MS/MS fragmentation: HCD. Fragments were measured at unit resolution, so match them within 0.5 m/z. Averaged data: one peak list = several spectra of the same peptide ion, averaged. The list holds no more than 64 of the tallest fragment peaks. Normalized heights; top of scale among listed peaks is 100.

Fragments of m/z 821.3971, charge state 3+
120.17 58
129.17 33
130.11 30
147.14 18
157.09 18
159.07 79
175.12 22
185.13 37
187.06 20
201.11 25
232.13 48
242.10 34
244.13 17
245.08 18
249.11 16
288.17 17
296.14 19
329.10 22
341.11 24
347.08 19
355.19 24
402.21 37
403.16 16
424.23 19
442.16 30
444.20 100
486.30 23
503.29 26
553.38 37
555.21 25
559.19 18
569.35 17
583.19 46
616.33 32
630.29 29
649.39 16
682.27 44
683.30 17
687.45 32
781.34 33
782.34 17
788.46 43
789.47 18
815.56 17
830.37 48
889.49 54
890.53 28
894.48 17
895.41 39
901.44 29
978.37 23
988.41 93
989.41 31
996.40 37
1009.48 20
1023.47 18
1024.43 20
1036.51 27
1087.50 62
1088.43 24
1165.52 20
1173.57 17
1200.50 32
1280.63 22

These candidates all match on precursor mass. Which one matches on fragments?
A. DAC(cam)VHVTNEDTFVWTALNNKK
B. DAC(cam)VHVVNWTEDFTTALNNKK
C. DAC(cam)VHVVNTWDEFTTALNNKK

Option C: DAC(cam)VHVVNTWDEFTTALNNKK. Totals of matched b and y ions: 11 for A, 16 for B and 18 for C.

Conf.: 0.99
Ion assignments: 120.17 [imm. F] | 129.17 [y1-H2O] | 147.14 [y1] | 159.07 [imm. W] | 187.06 [b2] | 329.10 [b3-H2O] | 347.08 [b3] | 486.30 [y4-NH3] | 503.29 [y4] | 555.21 [a5] | 583.19 [b5 or y10^2] | 616.33 [y5] | 649.39 [b11^2] | 682.27 [b6] | 683.30 [b6 isotope] | 687.45 [y6] | 781.34 [b7] | 782.34 [b7 isotope] | 788.46 [y7] | 789.47 [y7 isotope] | 815.56 [parent-H2O^3] | 889.49 [y8] | 890.53 [y8 isotope] | 895.41 [b8] | 978.37 [b9-H2O] | 996.40 [b9] | 1009.48 [y17^2] | 1036.51 [y9] | 1280.63 [y11]